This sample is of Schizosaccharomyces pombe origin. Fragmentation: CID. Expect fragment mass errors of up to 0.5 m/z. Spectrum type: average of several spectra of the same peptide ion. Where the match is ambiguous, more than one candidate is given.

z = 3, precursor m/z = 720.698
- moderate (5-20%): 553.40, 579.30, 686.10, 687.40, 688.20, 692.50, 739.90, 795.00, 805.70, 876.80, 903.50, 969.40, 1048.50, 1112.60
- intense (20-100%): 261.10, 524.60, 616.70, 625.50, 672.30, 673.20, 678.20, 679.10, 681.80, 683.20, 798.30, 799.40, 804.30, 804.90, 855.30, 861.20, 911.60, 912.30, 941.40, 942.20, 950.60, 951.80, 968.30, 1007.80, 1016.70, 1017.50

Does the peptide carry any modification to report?
Yes. Mods: carbamidomethylation on C15.

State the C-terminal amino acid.
Lysine, K.

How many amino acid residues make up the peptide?
Residues: 18.

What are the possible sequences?
KPITLPLYADHIDFC(+57.02)DNK
Confidence: 0.99
Competing matches: n/a

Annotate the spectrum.
y2 261.10
b5 553.40
b11++ 625.50
y17+++ 678.20
b12++ 681.80
y5 683.20
b13++ 739.90
y6 798.30
y6 13C 799.40
y13++ 804.30
y14++ 861.20
y15++ or y7 911.60
b16++ 950.60
y16++ 968.30
b17++ 1007.80
y17++ 1016.70
y8 1048.50
b10 1112.60

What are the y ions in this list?
y2, y5, y6, y8, y13, y14, y16 and y17.

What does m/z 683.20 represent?
The ion at m/z 683.20 is y5, corresponding to the last 5 residues (FCDNK), charge 1+.

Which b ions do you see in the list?
b5, b10, b11, b12, b13, b16 and b17.

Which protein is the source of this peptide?
Tripeptidyl-peptidase 2 homolog (tpp2, Q9UT05), residues 917 to 934.